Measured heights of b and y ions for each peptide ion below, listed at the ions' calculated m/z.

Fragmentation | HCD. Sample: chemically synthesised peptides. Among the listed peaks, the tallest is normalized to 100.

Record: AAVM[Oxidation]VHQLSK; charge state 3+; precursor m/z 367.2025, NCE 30
612.346 ... 100 <y_5+>
711.415 ... 72 <y_6+>
429.729 ... 69 <y_7++>
143.081 ... 63 <b_2+>
234.145 ... 59 <y_2+>
147.113 ... 51 <y_1+>
475.287 ... 44 <y_4+>
479.263 ... 34 <y_8++>
858.450 ... 33 <y_7+>
306.677 ... 29 <y_5++>
347.229 ... 22 <y_3+>
356.211 ... 18 <y_6++>
625.313 ... 16 <b_6+>
514.781 ... 10 <y_9++>
242.150 ... 9 <b_3+>

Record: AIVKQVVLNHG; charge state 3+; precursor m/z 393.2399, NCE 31
213.098 ... 100 <y_2+>
440.225 ... 71 <y_4+>
327.141 ... 47 <y_3+>
185.128 ... 34 <b_2+>
539.294 ... 34 <y_5+>
540.350 ... 33 <b_5+>
447.761 ... 25 <y_8++>
639.419 ... 24 <b_6+>
638.362 ... 19 <y_6+>
766.421 ... 17 <y_7+>
497.296 ... 11 <y_9++>
412.292 ... 10 <b_4+>
284.197 ... 8 <b_3+>
270.150 ... 3 <y_5++>
894.516 ... 3 <y_8+>
220.616 ... 2 <y_4++>
553.838 ... 1 <y_10++>

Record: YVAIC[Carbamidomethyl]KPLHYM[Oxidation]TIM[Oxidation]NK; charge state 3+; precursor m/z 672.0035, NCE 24
876.436 ... 100 <y_14++>
877.427 ... 54 <b_14++>
784.375 ... 46 <y_12++>
263.139 ... 41 <b_2+>
334.176 ... 27 <b_3+>
840.917 ... 25 <y_13++>
640.312 ... 13 <y_10++>
704.360 ... 13 <y_11++>
932.422 ... 6 <y_7+>
925.970 ... 5 <y_15++>
1279.617 ... 5 <y_10+>
147.113 ... 4 <y_1+>
447.260 ... 4 <b_4+>
408.191 ... 3 <y_3+>
466.714 ... 3 <y_7++>
541.794 ... 3 <b_9++>
622.323 ... 3 <y_5+>
769.358 ... 3 <y_6+>
803.910 ... 3 <b_13++>
261.156 ... 2 <y_2+>
535.244 ... 2 <y_8++>
607.291 ... 2 <b_5+>
623.326 ... 2 <b_10++>
696.844 ... 2 <b_11++>
934.449 ... 2 <b_15++>
1069.480 ... 2 <y_8+>
1082.582 ... 2 <b_9+>
747.368 ... 1 <b_12++>

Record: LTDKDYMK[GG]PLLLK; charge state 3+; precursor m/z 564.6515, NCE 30
583.418 ... 100 <y_5+>
789.932 ... 81 <y_12++>
739.408 ... 45 <y_11++>
187.144 ... 27 <y_3++>
147.113 ... 22 <y_1+>
260.197 ... 20 <y_2+>
825.556 ... 20 <y_6+>
681.894 ... 17 <y_10++>
215.139 ... 16 <b_2+>
292.213 ... 13 <y_5++>
373.281 ... 13 <y_3+>
736.351 ... 13 <b_6+>
867.392 ... 13 <b_7+>
573.288 ... 12 <b_5+>
555.268 ... 10 <b_8++>
413.281 ... 9 <y_6++>
1234.686 ... 9 <y_9+>
956.596 ... 8 <y_7+>
1119.659 ... 7 <y_8+>
486.365 ... 6 <y_4+>
478.802 ... 5 <y_7++>
660.337 ... 5 <b_10++>
560.333 ... 4 <y_8++>
716.879 ... 4 <b_11++>
458.261 ... 3 <b_4+>
1109.530 ... 3 <b_8+>
773.421 ... 2 <b_12++>
1206.582 ... 2 <b_9+>
1319.666 ... 2 <b_10+>
330.166 ... 1 <b_3+>

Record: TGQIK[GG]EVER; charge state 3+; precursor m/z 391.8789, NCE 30
532.273 ... 100 <y_4+>
403.230 ... 60 <y_3+>
287.135 ... 58 <b_3+>
304.162 ... 39 <y_2+>
175.119 ... 32 <y_1+>
159.076 ... 21 <b_2+>
774.410 ... 20 <y_5+>
387.709 ... 14 <y_5++>
444.251 ... 12 <y_6++>
400.219 ... 11 <b_4+>
887.495 ... 11 <y_6+>
508.280 ... 9 <y_7++>
771.400 ... 3 <b_6+>
435.738 ... 2 <b_7++>
536.791 ... 2 <y_8++>
642.357 ... 2 <b_5+>
202.119 ... 1 <y_3++>

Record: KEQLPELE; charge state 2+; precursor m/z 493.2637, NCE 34
148.060 ... 100 <y_1+>
725.383 ... 60 <b_6+>
261.145 ... 42 <y_2+>
499.287 ... 41 <b_4+>
487.240 ... 19 <y_4+>
838.467 ... 12 <b_7+>
386.203 ... 8 <b_3+>
258.145 ... 6 <b_2+>
298.674 ... 5 <b_5++>
600.324 ... 3 <y_5+>
363.195 ... 2 <b_6++>
596.340 ... 2 <b_5+>
390.187 ... 1 <y_3+>

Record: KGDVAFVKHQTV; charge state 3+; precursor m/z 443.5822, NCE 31
471.256 ... 100 <b_5+>
618.325 ... 78 <b_6+>
400.219 ... 69 <b_4+>
219.134 ... 62 <y_2+>
612.346 ... 60 <y_5+>
484.251 ... 58 <y_4+>
491.777 ... 58 <b_9++>
110.071 ... 53 <imm. H>
711.415 ... 46 <y_6+>
118.086 ... 44 <y_1+>
301.151 ... 37 <b_3+>
717.393 ... 36 <b_7+>
858.483 ... 36 <y_7+>
555.806 ... 33 <b_10++>
606.330 ... 28 <b_11++>
465.264 ... 26 <y_8++>
600.822 ... 26 <y_11++>
845.488 ... 21 <b_8+>
572.311 ... 12 <y_10++>
514.798 ... 11 <y_9++>
929.520 ... 11 <y_8+>
306.677 ... 8 <y_5++>

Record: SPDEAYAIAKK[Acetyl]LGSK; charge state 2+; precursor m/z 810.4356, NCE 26
957.609 ... 100 <y_9+>
773.488 ... 97 <y_7+>
1120.672 ... 75 <y_10+>
886.572 ... 69 <y_8+>
500.199 ... 59 <b_5+>
291.166 ... 45 <y_3+>
718.393 ... 45 <y_13++>
734.299 ... 42 <b_7+>
1191.710 ... 42 <y_11+>
147.113 ... 38 <y_1+>
702.451 ... 37 <y_6+>
766.920 ... 37 <y_14++>
429.162 ... 36 <b_4+>
663.262 ... 36 <b_6+>
847.383 ... 34 <b_8+>
660.880 ... 29 <y_12++>
574.356 ... 25 <y_5+>
300.119 ... 22 <b_3+>
1329.705 ... 21 <b_12+>
1216.621 ... 20 <b_11+>
1320.752 ... 18 <y_12+>
1473.758 ... 18 <b_14+>
234.145 ... 17 <y_2+>
404.250 ... 17 <y_4+>
1435.779 ... 15 <y_13+>
560.840 ... 14 <y_10++>
918.420 ... 13 <b_9+>
185.092 ... 8 <b_2+>
596.358 ... 7 <y_11++>
737.383 ... 5 <b_14++>

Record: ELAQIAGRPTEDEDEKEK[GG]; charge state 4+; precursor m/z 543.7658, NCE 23
539.917 ... 100 <y_13+++>
577.611 ... 97 <y_14+++>
809.371 ... 38 <y_13++>
865.913 ... 31 <y_14++>
516.237 ... 30 <y_12+++>
643.976 ... 21 <y_16+++>
773.853 ... 20 <y_12++>
620.297 ... 16 <y_15+++>
762.363 ... 13 <y_5+>
518.293 ... 11 <y_3+>
243.134 ... 9 <b_2+>
647.336 ... 7 <y_4+>
667.291 ... 7 <y_10++>
763.360 ... 7 <b_14++>
381.685 ... 5 <y_5++>
497.230 ... 4 <y_11+++>
442.230 ... 3 <b_4+>
446.206 ... 3 <y_6++>
503.720 ... 3 <y_7++>
555.314 ... 3 <b_5+>
641.325 ... 3 <b_12++>
1006.432 ... 3 <y_7+>
519.291 ... 2 <b_10++>
583.812 ... 2 <b_11++>
891.405 ... 2 <y_6+>
259.650 ... 1 <y_3++>

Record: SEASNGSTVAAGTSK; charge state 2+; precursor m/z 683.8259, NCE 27
217.082 ... 100 <b_2+>
878.458 ... 87 <y_10+>
992.501 ... 69 <y_11+>
1079.533 ... 67 <y_12+>
534.288 ... 56 <y_6+>
288.119 ... 54 <b_3+>
1150.570 ... 51 <y_13+>
734.404 ... 42 <y_8+>
821.436 ... 35 <y_9+>
463.251 ... 34 <y_5+>
392.214 ... 33 <y_4+>
633.357 ... 28 <y_7+>
575.789 ... 25 <y_13++>
375.151 ... 16 <b_4+>
234.145 ... 12 <y_2+>
489.194 ... 7 <b_5+>
335.193 ... 6 <y_3+>
540.270 ... 6 <y_12++>
546.215 ... 6 <b_6+>
496.754 ... 5 <y_11++>
147.113 ... 3 <y_1+>
833.364 ... 3 <b_9+>
633.247 ... 2 <b_7+>
904.401 ... 2 <b_10+>
640.310 ... 1 <y_14++>

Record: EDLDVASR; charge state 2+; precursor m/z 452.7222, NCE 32
547.283 ... 100 <y_5+>
333.188 ... 91 <y_3+>
432.257 ... 85 <y_4+>
660.367 ... 31 <y_6+>
245.077 ... 23 <b_2+>
262.151 ... 23 <y_2+>
175.119 ... 17 <y_1+>
775.394 ... 10 <y_7+>
473.188 ... 2 <b_4+>

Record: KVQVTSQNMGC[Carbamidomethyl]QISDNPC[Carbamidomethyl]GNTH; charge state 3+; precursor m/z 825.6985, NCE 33
685.272 ... 100 <y_6+>
1001.374 ... 55 <y_9+>
156.077 ... 38 <y_1+>
428.189 ... 37 <y_4+>
455.298 ... 32 <b_4+>
343.140 ... 28 <y_6++>
885.479 ... 28 <b_8+>
799.315 ... 25 <y_7+>
356.229 ... 19 <b_3+>
257.124 ... 18 <y_2+>
588.219 ... 18 <y_5+>
556.345 ... 17 <b_5+>
771.436 ... 17 <b_7+>
914.342 ... 15 <y_8+>
1016.519 ... 13 <b_9+>
1073.541 ... 13 <b_10+>
1114.458 ... 12 <y_10+>
371.167 ... 11 <y_3+>
443.243 ... 11 <b_8++>
537.274 ... 8 <b_10++>
228.171 ... 7 <b_2+>
508.763 ... 7 <b_9++>
1361.630 ... 7 <b_12+>
617.289 ... 6 <b_11++>
643.377 ... 6 <b_6+>
1233.571 ... 5 <b_11+>
681.319 ... 4 <b_12++>
737.861 ... 4 <b_13++>
129.066 ... 3 <y_2++>
400.161 ... 3 <y_7++>
1242.517 ... 2 <y_11+>
1459.569 ... 2 <y_13+>

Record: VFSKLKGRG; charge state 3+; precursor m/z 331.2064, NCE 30
530.341 ... 100 <y_5+>
373.238 ... 66 <y_7++>
417.257 ... 59 <y_4+>
446.772 ... 49 <y_8++>
329.722 ... 33 <y_6++>
289.162 ... 26 <y_3+>
658.436 ... 20 <y_6+>
745.468 ... 14 <y_7+>
265.674 ... 2 <y_5++>

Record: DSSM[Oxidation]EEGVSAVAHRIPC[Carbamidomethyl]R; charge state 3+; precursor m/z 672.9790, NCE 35
661.859 ... 100 <y_12++>
726.380 ... 68 <y_13++>
790.902 ... 66 <y_14++>
175.119 ... 49 <y_1+>
583.814 ... 46 <y_10++>
633.348 ... 16 <y_11++>
432.202 ... 13 <y_3+>
540.298 ... 10 <y_9++>
203.066 ... 9 <b_2+>
455.245 ... 9 <y_7++>
545.286 ... 6 <y_4+>
864.419 ... 6 <y_15++>
290.098 ... 4 <b_3+>
419.727 ... 4 <y_6++>
504.780 ... 4 <y_8++>
437.134 ... 3 <b_4+>
351.197 ... 1 <y_5++>
701.388 ... 1 <y_5+>